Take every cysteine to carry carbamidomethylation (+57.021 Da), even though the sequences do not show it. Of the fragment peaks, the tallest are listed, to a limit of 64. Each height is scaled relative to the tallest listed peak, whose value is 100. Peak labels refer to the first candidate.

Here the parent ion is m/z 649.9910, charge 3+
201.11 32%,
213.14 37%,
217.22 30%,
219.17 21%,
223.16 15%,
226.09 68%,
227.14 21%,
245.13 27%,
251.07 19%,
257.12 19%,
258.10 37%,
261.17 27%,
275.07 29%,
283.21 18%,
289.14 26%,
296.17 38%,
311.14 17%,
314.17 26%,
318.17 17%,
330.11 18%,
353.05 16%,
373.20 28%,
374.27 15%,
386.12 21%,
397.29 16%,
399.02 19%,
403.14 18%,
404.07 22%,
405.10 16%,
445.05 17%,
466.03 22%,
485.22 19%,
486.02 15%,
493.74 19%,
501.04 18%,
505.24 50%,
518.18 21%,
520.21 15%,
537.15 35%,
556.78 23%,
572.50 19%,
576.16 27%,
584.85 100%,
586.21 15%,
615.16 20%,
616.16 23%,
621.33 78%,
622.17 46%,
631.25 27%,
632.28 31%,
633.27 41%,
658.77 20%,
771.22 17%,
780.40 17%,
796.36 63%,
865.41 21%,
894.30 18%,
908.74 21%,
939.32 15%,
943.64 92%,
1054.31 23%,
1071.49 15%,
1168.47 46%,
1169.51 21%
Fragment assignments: b2 = 201.11, y2-18 = 257.12, y2-17 = 258.10, y2 = 275.07, b3-18 = 296.17, b3 = 314.17, y3-18 = 386.12, y3 = 404.07, y4 = 505.24, y9^2 = 584.85, y5 or b6 = 633.27, y10^2 or b11^2 = 658.77, b7 = 780.40, y6 = 796.36, y8 = 1071.49, y9 = 1168.47, y9+i = 1169.51
Candidates, best first:
1) LSLMSTFPQFYQTEQK, probability 0.99
Modifications: none; Molecular formula: C89H134N20O27S; Calculated monoisotopic mass: 1946.9448 Da; Precursor neutral mass: 1946.951 Da

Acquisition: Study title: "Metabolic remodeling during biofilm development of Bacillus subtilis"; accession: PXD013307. The sample was obtained from Bacillus subtilis subsp. subtilis NCIB 3610 = ATCC 6051 = DSM 10. Recorded for this sample: strain: NCIB 3610; material: pellicle biofilm cells; time: 28 h. The peptides come from proteins digested with trypsin. Fragment ions were generated by HCD. Fragment m/z values are accurate only to about 0.5.